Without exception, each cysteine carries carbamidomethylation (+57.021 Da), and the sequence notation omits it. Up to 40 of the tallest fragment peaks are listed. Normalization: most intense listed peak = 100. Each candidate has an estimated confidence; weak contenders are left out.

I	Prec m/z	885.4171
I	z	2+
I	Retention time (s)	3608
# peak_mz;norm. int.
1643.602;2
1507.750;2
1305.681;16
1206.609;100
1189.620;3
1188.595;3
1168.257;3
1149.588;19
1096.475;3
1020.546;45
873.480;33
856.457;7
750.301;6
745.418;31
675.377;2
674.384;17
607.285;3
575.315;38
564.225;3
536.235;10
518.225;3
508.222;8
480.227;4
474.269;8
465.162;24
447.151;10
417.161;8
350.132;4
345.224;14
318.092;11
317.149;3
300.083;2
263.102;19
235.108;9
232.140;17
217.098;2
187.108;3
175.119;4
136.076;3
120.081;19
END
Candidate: FDSDVGEFQAVTELGR
How sure: confident
Mods: none
Mass error: -4.0 ppm
Matched intensity: 92%
Backbone bonds with an ion: 14 of 15
Organism: Homo sapiens
Order taken from the database: F1-D2
Assignments:
120.081: immonium F
175.119: y1
232.140: y2
235.108: a2
263.102: b2
300.083: int DSD-H2O
318.092: int DSD
345.224: y3
350.132: b3
417.161: int DSDV
447.151: b4-H2O
465.162: b4
474.269: y4
536.235: a5
564.225: b5
575.315: y5
674.384: y6
745.418: y7
750.301: b7
856.457: y8-NH3
873.480: y8
1020.546: y9
1149.588: y10
1188.595: y11-H2O
1206.609: y11
1305.681: y12
1507.750: y14

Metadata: This sample is of Homo sapiens origin. Peptides were produced with trypsin as the protease. Fragmentation = HCD.